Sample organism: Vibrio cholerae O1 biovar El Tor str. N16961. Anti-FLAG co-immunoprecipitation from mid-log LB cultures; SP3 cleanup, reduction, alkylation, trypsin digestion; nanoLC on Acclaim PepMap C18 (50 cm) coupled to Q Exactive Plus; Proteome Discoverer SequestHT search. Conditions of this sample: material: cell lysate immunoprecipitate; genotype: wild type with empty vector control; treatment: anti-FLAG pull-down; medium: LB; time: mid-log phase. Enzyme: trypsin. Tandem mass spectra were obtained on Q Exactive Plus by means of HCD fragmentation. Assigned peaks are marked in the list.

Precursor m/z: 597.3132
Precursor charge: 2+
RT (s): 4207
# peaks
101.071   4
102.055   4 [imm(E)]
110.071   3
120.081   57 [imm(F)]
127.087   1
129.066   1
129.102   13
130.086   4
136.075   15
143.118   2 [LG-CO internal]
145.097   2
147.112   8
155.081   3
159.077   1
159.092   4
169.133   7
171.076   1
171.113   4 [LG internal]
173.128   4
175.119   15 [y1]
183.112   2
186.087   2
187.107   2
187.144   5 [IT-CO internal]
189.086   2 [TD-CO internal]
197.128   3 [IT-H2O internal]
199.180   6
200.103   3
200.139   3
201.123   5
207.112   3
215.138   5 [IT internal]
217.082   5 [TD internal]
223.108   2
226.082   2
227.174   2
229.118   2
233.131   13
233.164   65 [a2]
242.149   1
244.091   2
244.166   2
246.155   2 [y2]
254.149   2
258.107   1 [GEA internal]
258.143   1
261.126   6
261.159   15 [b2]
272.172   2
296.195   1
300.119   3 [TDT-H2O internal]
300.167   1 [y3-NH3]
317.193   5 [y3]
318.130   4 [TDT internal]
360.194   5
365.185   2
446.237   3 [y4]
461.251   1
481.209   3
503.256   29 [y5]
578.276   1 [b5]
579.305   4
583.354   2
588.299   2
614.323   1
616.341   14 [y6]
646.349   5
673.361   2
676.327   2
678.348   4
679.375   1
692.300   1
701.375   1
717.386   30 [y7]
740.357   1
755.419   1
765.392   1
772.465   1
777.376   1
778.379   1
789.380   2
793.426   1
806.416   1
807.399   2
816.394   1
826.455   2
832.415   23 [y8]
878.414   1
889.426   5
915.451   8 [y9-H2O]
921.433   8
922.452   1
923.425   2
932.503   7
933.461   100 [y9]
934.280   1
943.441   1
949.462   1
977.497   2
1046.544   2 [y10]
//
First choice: FITDTLGEAAR
Probability correct: 99%
Formula: C52H84N14O18 | Monoisotopic mass: 1192.6088 Da | Precursor mass error: +2.5 ppm | Matched intensity: 65% | Bonds covered: 10 of 10 | From protein: Pyrimidine/purine nucleotide 5'-monophosphate nucleosidase (VC_0899, Q9KTK3) | Location: 304-314 | Protein's organism: Vibrio cholerae | Observed mass: 1192.612 Da